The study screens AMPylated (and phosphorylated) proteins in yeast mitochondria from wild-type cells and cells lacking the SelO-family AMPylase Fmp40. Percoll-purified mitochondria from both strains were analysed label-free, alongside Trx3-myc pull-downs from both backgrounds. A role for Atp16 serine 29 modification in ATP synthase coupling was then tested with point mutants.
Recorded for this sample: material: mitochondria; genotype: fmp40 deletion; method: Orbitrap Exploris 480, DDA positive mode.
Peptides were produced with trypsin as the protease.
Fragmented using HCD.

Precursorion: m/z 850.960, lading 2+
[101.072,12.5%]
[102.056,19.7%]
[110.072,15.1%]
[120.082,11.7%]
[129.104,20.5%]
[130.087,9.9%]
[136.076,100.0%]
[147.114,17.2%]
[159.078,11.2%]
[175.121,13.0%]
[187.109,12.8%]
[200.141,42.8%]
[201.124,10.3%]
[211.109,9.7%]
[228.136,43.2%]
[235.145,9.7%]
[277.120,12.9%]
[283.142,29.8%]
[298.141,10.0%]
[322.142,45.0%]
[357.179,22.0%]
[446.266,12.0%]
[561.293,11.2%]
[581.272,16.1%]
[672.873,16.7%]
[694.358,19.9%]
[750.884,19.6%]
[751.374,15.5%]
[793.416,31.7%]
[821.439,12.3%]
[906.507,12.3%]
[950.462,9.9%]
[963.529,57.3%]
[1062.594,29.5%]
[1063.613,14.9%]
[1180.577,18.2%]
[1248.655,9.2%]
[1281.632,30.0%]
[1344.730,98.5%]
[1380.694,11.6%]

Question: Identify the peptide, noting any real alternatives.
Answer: NLEPGQVGIVLFGSDR (0.99)

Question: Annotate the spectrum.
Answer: 1344.73 y13 | 963.53 y9 | 228.14 b2 | 200.14 a2 | 793.42 y7 | 283.14 int(PGQ) | 1062.59 y10 | 357.18 b3 | 694.36 y6 | 102.06 E immonium | 672.87 y13++ | 581.27 y5 | 175.12 y1 | 101.07 Q immonium | 906.51 y8 | 120.08 F immonium | 211.11 b2-NH3